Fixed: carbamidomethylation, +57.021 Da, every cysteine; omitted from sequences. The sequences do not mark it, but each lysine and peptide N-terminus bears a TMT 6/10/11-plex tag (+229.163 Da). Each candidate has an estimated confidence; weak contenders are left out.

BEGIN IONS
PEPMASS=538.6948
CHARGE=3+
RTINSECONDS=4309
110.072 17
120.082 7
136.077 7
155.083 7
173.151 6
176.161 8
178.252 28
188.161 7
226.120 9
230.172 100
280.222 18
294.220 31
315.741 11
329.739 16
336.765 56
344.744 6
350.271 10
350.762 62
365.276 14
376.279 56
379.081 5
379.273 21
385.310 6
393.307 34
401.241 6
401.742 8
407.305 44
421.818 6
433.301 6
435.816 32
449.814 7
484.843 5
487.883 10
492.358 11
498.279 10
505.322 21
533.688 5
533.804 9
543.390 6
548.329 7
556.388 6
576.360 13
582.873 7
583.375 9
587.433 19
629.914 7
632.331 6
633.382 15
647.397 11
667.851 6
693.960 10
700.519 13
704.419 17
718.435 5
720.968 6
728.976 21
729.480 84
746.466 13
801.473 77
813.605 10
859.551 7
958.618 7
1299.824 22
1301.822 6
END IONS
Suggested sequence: KIIPGAAEK
Match confidence: very high, 99%
Other possibilities: -
Mods: only the fixed ones | Monoisotopic mass: 1613.0485 Da | Error: +8.7 ppm | Backbone bonds with an ion: 8 of 8 | Measured neutral mass: 1613.063 Da
Annotated peaks:
int. PGA: 226.120
whole tag: 230.172
b1 2+: 294.220
b2 2+: 350.762
y1: 376.279
y6 2+: 401.241
b3 2+: 407.305
y2: 505.322
y3: 576.360
b1: 587.433
y4: 647.397
b2: 700.519
y5: 704.419
y6: 801.473
b3: 813.605

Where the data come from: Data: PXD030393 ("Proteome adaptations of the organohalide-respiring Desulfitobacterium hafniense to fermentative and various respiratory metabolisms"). The sample was sourced from Desulfitobacterium hafniense DCB-2. Experimental condition: strain: DCB-2; material: cells; extract: OFF-Gel peptide fraction; fraction: 11. Proteins were proteolysed with trypsin. Mass spectrometer: Orbitrap Fusion Lumos. Fragmentation method: HCD.